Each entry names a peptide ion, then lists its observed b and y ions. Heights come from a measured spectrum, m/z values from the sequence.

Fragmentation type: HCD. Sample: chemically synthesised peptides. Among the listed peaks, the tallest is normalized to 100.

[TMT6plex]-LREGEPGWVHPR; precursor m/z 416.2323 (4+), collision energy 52
175.119|100 <y1>
205.119|6 <y3(2+)>
250.181|12 <b2(2+)>
272.172|78 <y2>
314.703|5 <b3(2+)>
343.213|11 <b4(2+)>
343.254|16 <b1>
407.735|22 <b5(2+)>
409.231|14 <y3>
456.261|15 <b6(2+)>
484.772|4 <b7(2+)>
499.355|2 <b2>
508.299|7 <y4>
660.334|2 <y11(2+)>
685.419|3 <b4>
751.400|1 <y6>
814.462|6 <b5>
911.515|2 <b6>
968.536|2 <b7>

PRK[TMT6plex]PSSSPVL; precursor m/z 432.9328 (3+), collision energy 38
132.102|26 <y1>
254.161|2 <b2>
306.213|4 <b3(2+)>
398.256|8 <b5(2+)>
441.772|16 <b6(2+)>
485.288|100 <b7(2+)>
533.814|18 <b8(2+)>
583.348|7 <b9(2+)>
969.568|2 <b7>

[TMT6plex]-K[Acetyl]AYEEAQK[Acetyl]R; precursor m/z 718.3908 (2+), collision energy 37
175.119|84 <y1>
345.224|12 <y2>
382.213|4 <b4(2+)>
400.276|100 <b1>
446.734|4 <b5(2+)>
471.313|49 <b2>
473.283|7 <y3>
544.320|45 <y4>
631.335|2 <b8(2+)>
634.376|28 <b3>
673.363|28 <y5>
763.419|36 <b4>
802.405|12 <y6>
892.461|44 <b5>
963.498|26 <b6>
965.469|26 <y7>
1036.506|52 <y8>
1091.557|25 <b7>

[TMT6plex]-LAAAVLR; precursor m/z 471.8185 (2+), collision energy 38
175.119|100 <y1>
288.203|6 <y2>
343.254|22 <b1>
387.271|2 <y3>
414.291|14 <b2>
458.309|4 <y4>
485.328|30 <b3>
529.346|8 <y5>
556.366|82 <b4>
600.383|23 <y6>
655.434|46 <b5>
768.518|8 <b6>

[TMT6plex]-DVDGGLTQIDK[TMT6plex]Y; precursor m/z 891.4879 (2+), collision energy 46
345.197|100 <b1>
444.266|16 <b2>
539.339|30 <y2>
559.292|62 <b3>
616.314|25 <b4>
654.366|7 <y3>
673.335|54 <b5>
767.450|3 <y4>
786.419|16 <b6>
887.467|7 <b7>
996.556|2 <y6>
1015.526|5 <b8>

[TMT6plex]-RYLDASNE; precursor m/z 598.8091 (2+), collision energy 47
148.060|10 <y1>
262.103|3 <y2>
386.271|10 <b1>
389.226|100 <b4(2+)>
424.745|7 <b5(2+)>
468.261|6 <b6(2+)>
525.282|2 <b7(2+)>
549.335|4 <b2>
662.419|5 <b3>
777.446|27 <b4>
848.483|3 <b5>
935.515|2 <b6>

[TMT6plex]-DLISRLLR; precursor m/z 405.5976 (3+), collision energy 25
175.119|50 <y1>
279.198|2 <y4(2+)>
288.203|9 <y2>
322.714|7 <y5(2+)>
345.197|66 <b1>
379.256|5 <y6(2+)>
401.287|16 <y3>
407.753|20 <b5(2+)>
435.798|100 <y7(2+)>
458.281|59 <b2>
464.295|11 <b6(2+)>
520.837|34 <b7(2+)>
571.365|14 <b3>

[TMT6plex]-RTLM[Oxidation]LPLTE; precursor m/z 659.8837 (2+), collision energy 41
148.060|65 <y1>
249.108|100 <y2>
362.192|6 <y3>
374.223|92 <b4(2+)>
386.271|19 <b1>
430.765|38 <b5(2+)>
459.245|27 <y4>
479.291|52 <b6(2+)>
487.319|10 <b2>
535.833|12 <b7(2+)>
600.403|27 <b3>
747.438|27 <b4>
860.523|19 <b5>
1070.659|2 <b7>